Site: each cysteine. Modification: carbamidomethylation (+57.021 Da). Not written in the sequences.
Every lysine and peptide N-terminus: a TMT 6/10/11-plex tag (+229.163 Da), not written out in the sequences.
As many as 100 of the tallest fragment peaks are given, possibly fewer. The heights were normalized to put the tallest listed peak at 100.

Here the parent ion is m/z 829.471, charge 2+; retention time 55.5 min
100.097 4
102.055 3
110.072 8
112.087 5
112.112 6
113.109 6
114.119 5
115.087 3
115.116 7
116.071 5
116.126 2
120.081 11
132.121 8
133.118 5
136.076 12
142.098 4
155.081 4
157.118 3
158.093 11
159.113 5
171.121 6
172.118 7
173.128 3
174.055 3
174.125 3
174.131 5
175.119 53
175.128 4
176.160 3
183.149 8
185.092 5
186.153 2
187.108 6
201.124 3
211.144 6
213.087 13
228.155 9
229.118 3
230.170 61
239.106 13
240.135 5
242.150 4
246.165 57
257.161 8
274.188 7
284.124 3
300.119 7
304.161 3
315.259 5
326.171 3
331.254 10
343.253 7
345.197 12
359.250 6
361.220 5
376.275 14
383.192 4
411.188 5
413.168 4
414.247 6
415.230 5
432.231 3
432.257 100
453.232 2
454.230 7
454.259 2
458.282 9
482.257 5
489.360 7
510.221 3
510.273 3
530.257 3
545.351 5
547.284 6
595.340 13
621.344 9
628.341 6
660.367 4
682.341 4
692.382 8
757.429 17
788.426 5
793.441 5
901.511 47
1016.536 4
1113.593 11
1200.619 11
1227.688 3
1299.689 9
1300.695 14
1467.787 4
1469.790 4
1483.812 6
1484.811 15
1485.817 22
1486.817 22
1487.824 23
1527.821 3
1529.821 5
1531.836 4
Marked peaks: nothing assigned
Putative peptide: no reliable match

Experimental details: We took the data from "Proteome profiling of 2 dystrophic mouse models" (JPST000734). The sample analysed here came from Mus musculus. Recorded for this sample: strain: C57BL/6 background; material: tibialis anterior muscle; health: mixed: healthy and Duchenne muscular dystrophy models; time: 16 weeks of age; multiplexed genotypes: wild type, mdx, mdx52 (3 mice each); fraction: IEF fraction 21. Digested with trypsin. Note that the data were acquired on Q Exactive with HCD fragmentation.